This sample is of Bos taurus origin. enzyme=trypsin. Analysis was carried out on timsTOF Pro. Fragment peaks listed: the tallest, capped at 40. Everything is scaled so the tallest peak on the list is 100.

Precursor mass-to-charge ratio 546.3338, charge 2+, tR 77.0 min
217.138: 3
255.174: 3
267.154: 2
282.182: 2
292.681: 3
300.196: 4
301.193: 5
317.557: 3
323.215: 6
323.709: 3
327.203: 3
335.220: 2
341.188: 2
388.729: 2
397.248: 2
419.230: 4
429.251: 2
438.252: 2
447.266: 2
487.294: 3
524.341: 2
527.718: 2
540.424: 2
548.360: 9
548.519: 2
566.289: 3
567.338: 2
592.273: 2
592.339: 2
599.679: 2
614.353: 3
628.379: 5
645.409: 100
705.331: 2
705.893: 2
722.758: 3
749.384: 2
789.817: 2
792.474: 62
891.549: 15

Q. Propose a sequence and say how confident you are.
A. SLVFPFLIR
Confidence in the match: almost certain

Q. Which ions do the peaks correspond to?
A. b3-18 = 282.182, b3 = 300.196, y5^2 = 323.215, b4-18 = 429.251, b4 = 447.266, y4 = 548.360, y5-17 = 628.379, y5 = 645.409, y6 = 792.474, y7 = 891.549

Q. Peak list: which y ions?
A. y4, y5, y6 and y7.

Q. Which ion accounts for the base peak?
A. What appears at m/z 645.409 is y5, namely the last 5 residues (PFLIR), charge 1+.

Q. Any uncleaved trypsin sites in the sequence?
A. The peptide contains none.